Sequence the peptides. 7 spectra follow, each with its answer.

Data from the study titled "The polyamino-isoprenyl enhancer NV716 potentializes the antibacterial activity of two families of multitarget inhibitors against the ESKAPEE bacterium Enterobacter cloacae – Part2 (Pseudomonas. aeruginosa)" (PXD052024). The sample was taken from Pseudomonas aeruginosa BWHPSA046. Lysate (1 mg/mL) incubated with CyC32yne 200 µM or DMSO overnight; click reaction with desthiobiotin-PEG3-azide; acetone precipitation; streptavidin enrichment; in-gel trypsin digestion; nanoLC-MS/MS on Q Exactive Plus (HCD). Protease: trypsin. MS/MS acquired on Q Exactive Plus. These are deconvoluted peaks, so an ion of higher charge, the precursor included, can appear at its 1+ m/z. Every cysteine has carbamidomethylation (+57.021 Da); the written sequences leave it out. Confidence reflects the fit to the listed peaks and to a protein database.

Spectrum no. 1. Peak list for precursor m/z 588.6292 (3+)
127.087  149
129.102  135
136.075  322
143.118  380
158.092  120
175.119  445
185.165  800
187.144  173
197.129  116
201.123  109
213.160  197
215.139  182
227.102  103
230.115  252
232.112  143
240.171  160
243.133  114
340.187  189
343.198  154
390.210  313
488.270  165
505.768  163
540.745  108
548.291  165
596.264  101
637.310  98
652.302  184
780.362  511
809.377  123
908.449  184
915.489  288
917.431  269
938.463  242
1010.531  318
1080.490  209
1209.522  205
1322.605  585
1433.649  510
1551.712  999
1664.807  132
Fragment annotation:
175.119: y1 +R
390.210: y4 +GGT
652.302: y6 +FD
780.362: y7 +Q
917.431: y8 +H
1080.490: y9 +Y
540.745: y9++
1209.522: y10 +E
1322.605: y11 +L
1551.712: y13 +TQ
1664.807: y14 +L
213.160: b2 +VL
158.092: y1-NH3
596.264: y10-H2O++
1433.649: y12-NH3
185.165: a2
187.144: int(LT-CO)
197.129: int(LT-H2O)
215.139: int(LT)
230.115: int(TQ)
243.133: int(LE)
343.198: int(LTQ)
136.075: immonium Y
Proposed peptide: VLTQLEYHQFDGGTR
Reliability: near certain
Monoisotopic mass: 1762.8638 Da
Error: +1.1 ppm
Backbone bonds with an ion: 10 of 14

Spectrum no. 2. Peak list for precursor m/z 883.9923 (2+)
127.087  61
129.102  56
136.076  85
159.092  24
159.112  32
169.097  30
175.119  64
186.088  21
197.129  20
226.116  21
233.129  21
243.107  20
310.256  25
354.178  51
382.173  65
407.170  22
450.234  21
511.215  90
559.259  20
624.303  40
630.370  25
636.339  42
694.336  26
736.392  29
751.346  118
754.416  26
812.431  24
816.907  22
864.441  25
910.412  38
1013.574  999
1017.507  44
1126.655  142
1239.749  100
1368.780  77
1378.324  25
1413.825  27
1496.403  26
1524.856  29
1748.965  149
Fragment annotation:
175.119: y1 +R
1013.574: y10
1126.655: y11 +L
1239.749: y12 +L
1368.780: y13 +E
1524.856: y15 +GV
243.107: b2 +QN
754.416: b7
382.173: b4-NH3
511.215: b5-NH3
624.303: b6-NH3
736.392: b7-H2O
Proposed peptide: QNGVELLPGTNVTGVLR
Reliability: very likely
Monoisotopic mass: 1765.9686 Da
Error: +0.8 ppm
Backbone bonds with an ion: 6 of 16

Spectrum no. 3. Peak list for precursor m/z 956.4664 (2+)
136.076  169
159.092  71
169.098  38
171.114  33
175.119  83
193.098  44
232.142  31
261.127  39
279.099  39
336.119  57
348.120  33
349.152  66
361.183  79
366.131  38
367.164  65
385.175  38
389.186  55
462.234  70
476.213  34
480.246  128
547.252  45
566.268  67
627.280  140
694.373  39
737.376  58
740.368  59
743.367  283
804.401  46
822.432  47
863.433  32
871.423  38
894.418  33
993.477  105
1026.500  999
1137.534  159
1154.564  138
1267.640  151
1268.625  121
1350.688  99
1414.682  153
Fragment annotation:
175.119: y1 +R
232.142: y2 +G
361.183: y3 +E
476.213: y4 +D
547.252: y5 +A
743.367: y7 +PV
1026.500: y9 +PW
1154.564: y10 +Q
1267.640: y11 +L
1414.682: y12 +M[Oxidation]
863.433: y15++ +PTL
385.175: b4
1137.534: y10-NH3
1350.688: y12-CH4SO
367.164: b4-H2O
480.246: b5-H2O
627.280: b6-H2O
740.368: b7-H2O
822.432: b8-CH4SO
171.114: int(VA)
261.127: int(LM[Oxidation])
389.186: int(M[Oxidation]LQ)
159.092: immonium W
Proposed peptide: EGPTLM[Oxidation]LQPWPVADEGR
Reliability: near certain
Monoisotopic mass: 1910.9196 Da
Error: -0.7 ppm
Backbone bonds with an ion: 12 of 16

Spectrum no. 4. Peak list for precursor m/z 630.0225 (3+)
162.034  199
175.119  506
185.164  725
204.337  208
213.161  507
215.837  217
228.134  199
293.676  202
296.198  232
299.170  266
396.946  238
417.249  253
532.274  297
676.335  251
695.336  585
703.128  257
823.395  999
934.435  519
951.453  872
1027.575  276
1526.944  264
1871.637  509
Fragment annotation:
175.119: y1 +R
417.249: y3 +LE
532.274: y4 +D
695.336: y5 +Y
823.395: y6 +Q
951.453: y7 +Q
213.161: b2 +IV
934.435: y7-NH3
185.164: a2
228.134: int(LN)
299.170: int(LNA)
Proposed peptide: IVVTLLNALQQYDLER
Reliability: very likely
Monoisotopic mass: 1887.0466 Da
Error: -0.5 ppm
Backbone bonds with an ion: 7 of 15

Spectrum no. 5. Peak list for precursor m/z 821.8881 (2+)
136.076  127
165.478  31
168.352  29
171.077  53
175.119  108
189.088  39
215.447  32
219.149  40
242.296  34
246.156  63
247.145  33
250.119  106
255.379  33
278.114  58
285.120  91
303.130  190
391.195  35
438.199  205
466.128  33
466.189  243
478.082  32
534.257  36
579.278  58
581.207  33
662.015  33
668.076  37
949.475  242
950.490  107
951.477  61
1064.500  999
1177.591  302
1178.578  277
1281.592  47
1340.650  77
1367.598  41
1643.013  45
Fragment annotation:
175.119: y1 +R
949.475: y8
1064.500: y9 +D
1177.591: y10 +I
1340.650: y11 +Y
189.088: b2 +ST
303.130: b3 +N
466.189: b4 +Y
579.278: b5 +I
171.077: b2-H2O
285.120: b3-H2O
438.199: a4
250.119: int(NY-CO)
278.114: int(NY)
136.076: immonium Y
Proposed peptide: STNYIDEPTGLYNR
Reliability: very likely
Monoisotopic mass: 1641.7635 Da
Error: -1.1 ppm
Backbone bonds with an ion: 6 of 13

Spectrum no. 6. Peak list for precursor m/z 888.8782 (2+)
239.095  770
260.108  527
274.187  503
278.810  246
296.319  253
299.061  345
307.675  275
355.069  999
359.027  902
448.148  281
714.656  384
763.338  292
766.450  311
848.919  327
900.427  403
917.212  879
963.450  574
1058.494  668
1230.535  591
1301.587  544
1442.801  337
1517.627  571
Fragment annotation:
274.187: y2 +VR
900.427: y8
1058.494: y10 +AS
1230.535: y12 +GD
1301.587: y13 +A
1517.627: y15 +SE
260.108: b2 +VC
448.148: int(CSEA)
Proposed peptide: VCSEAGDASGSGYFDVR
Reliability: very likely
Monoisotopic mass: 1775.7421 Da
Error: -0.1 ppm
Backbone bonds with an ion: 6 of 16

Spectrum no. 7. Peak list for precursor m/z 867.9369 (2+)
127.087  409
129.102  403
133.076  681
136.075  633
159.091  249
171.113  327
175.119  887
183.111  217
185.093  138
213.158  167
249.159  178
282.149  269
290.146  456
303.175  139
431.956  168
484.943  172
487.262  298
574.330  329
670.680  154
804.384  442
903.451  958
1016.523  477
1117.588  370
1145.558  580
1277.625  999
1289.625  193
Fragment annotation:
175.119: y1 +R
303.175: y3 +AG
574.330: y6 +GTL
804.384: y8 +DD
903.451: y9 +V
1117.588: y11 +TI
1277.625: y12 +C
171.113: b2 +VA
213.158: int(IV)
Proposed peptide: VASSLCTIVDDGTLAGR
Reliability: near certain
Monoisotopic mass: 1733.8618 Da
Error: -1.5 ppm
Backbone bonds with an ion: 8 of 16